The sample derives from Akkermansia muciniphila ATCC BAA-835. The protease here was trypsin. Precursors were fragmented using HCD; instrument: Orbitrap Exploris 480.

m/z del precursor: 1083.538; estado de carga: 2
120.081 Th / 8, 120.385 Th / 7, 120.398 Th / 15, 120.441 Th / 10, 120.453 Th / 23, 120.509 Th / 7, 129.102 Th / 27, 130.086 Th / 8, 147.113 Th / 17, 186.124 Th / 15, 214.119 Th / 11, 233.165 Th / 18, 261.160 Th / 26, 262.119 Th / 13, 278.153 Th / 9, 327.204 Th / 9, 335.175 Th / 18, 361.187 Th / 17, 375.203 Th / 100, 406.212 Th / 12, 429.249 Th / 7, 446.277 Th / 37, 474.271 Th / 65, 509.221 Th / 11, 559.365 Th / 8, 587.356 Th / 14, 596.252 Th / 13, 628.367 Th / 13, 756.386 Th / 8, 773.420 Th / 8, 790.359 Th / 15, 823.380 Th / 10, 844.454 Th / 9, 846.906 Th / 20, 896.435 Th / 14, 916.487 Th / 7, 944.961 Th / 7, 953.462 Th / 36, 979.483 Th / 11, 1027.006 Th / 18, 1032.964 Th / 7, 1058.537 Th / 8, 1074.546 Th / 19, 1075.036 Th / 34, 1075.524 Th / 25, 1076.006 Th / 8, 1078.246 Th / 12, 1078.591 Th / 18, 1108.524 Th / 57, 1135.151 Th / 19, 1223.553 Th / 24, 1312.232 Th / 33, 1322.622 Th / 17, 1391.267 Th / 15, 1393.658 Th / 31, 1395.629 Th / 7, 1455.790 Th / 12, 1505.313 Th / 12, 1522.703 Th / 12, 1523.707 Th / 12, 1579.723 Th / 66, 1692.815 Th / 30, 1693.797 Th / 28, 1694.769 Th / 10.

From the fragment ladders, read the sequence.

With m/z 1083.538 and charge 2+, the precursor has a neutral mass of 2165.061 Da.

y series, C-terminal residue first, counted from water plus a proton (19.018):
y1 147.113: +128.095 = K
y2 278.153: +131.040 = M
y3 335.175: +57.022 = G
y4 406.212: +71.037 = A
y5 509.221: +103.009 = C
y6 596.252: +87.031 = S
y? 823.380: +227.128 = tentatively A + R, or L/I + N, or Q + V, order unknown
y? 979.483: +156.103 = R
y? 1108.524: +129.041 = E
y? 1223.553: +115.029 = D
y? 1322.622: +99.069 = V
y? 1393.658: +71.036 = A
y? 1522.703: +129.045 = E
y? 1579.723: +57.020 = G
y? 1692.815: +113.092 = L/I
From the final y ion to the full peptide (MH+): 473.25 = a gap of unknown composition

Here is the b series, read from the N-terminus and starting from a proton (1.007):
b2 261.160: +260.153 = tentatively F + L/I, order unknown
b3 375.203: +114.043 = N
b4 474.271: +99.068 = V
b5 587.356: +113.085 = L/I
b? 773.420: +186.064 = tentatively W, or A + D, or E + G, order unknown
b? 844.454: +71.034 = A

Result: [gap 260.153]NVLGEAVDER[gap 227.128]SCAGMK, incomplete where a mass is shown. L stands for leucine or isoleucine, which have the same mass.

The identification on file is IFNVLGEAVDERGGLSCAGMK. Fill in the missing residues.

260.153 Da is IF, whose residues add up to 260.152.
227.128 Da is GGL, whose residues add up to 227.127.
Its calculated mass is 2165.061 Da, and the precursor gives 2165.061.

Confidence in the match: 0.99
Labelled peaks: 147.113 [y1], 278.153 [y2], 335.175 [y3], 406.212 [y4], 509.221 [y5], 596.252 [y6], 823.380 [y9], 979.483 [y10], 1108.524 [y11], 1223.553 [y12], 1322.622 [y13], 1393.658 [y14], 1522.703 [y15], 1579.723 [y16], 790.359 [y16(2+)], 1692.815 [y17], 846.906 [y17(2+)], 896.435 [y18(2+)], 953.462 [y19(2+)], 261.160 [b2], 375.203 [b3], 474.271 [b4], 587.356 [b5], 773.420 [b7], 844.454 [b8], 944.961 [b19(2+)], 129.102 [y1-H2O], 130.086 [y1-NH3], 756.386 [b7-NH3], 233.165 [a2], 446.277 [a4], 559.365 [a5], 186.124 [internal NV-CO], 214.119 [internal NV], 262.119 [internal FN], 327.204 [internal NVL], 361.187 [internal FNV], 120.081 [F immonium], 1523.707 [y15+i]